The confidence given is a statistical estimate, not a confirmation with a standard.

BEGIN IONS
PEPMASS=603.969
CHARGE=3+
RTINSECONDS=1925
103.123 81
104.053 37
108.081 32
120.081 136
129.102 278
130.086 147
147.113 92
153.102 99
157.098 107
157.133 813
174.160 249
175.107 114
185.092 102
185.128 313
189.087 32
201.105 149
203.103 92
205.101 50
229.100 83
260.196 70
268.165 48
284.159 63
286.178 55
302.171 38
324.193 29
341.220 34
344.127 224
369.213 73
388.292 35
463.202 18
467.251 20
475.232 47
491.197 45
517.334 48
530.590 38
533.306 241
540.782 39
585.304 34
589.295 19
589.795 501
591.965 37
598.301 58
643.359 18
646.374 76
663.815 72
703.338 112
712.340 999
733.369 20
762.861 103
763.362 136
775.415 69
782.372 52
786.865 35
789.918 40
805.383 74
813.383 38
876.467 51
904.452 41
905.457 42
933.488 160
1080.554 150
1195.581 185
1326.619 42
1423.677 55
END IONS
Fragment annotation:
* 104.053 = imm. M
* 120.081 = imm. F
* 129.102 = y1-18
* 130.086 = y1-17
* 147.113 = y1
* 157.133 = a2
* 175.107 = int TT-28
* 185.092 = int TT-18
* 185.128 = b2
* 201.105 = int PM-28
* 203.103 = int TT
* 229.100 = int PM
* 260.196 = y2
* 268.165 = b3-18
* 286.178 = b3
* 344.127 = int PMD
* 369.213 = b4-18
* 388.292 = y3
* 467.251 = y8(2+)
* 491.197 = int PMDF
* 517.334 = y4
* 540.782 = y9(2+)
* 589.295 = y10-18(2+)
* 598.301 = y10(2+)
* 646.374 = y5
* 663.815 = y11(2+)
* 703.338 = y12-18(2+)
* 712.340 = y12(2+)
* 762.861 = y13(2+)
* 763.362 = y13(2+) 13C
* 775.415 = y6
* 813.383 = y14(2+)
* 876.467 = y7
* 933.488 = y8
* 1080.554 = y9
* 1195.581 = y10
* 1326.619 = y11
* 1423.677 = y12
Putative IDs: {"ALTTPMDFGTEEEKLK": "secure, 99%"}
Elemental formula: C79H128N18O28S
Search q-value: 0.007
Neutral mass: 1808.885 Da
Specificity: one end was not made by the enzyme
Order not shown by the fragments: A1-L2

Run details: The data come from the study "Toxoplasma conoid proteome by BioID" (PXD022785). The analysed material came from Toxoplasma gondii RH. Conditions of this sample: strain: RH Δku80 TATi; material: tachyzoites; treatment: biotin; dose: 150 µM; time: 24 h; medium: ED1 medium in human foreskin fibroblasts; extract: streptavidin pulldown. enzyme=trypsin. The mass spectrometer was Q Exactive.